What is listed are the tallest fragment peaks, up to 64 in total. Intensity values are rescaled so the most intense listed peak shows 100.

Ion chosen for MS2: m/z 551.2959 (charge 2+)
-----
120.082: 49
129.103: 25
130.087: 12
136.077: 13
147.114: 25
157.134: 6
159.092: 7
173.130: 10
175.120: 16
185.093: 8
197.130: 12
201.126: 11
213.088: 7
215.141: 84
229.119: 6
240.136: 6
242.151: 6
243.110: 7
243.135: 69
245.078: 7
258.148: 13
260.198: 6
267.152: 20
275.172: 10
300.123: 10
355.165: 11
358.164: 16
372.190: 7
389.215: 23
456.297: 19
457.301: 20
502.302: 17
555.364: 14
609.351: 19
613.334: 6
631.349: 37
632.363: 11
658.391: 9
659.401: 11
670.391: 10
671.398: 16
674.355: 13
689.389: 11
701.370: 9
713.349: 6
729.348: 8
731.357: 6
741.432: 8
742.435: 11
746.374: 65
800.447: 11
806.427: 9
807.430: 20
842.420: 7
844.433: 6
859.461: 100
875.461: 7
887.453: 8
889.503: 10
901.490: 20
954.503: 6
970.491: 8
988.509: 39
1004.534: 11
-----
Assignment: LEIDELNQK (confidence 0.99)
Mods: none | Theoretical neutral mass: 1100.5714 Da | Share of listed intensity explained: 55% | Backbone bonds with an ion: 8 of 8 | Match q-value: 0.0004 | Observed mass: 1100.577 Da | Order taken from the database: none
Peak annotations: 147.114 = y1; 275.172 = y2; 389.215 = y3; 502.302 = y4; 631.349 = y5; 746.374 = y6; 859.461 = y7; 988.509 = y8; 243.135 = b2; 129.103 = y1-H2O; 130.087 = y1-NH3; 258.148 = y2-NH3; 372.190 = y3-NH3; 613.334 = y5-H2O; 729.348 = y6-NH3; 842.420 = y7-NH3; 970.491 = y8-H2O; 215.141 = a2; 201.126 = int ID-CO; 229.119 = int ID; 243.110 = int NQ; 245.078 = int DE; 358.164 = int EID

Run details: Proteolytic enzyme: trypsin. The instrument was Orbitrap Fusion Lumos, and the fragmentation method was HCD.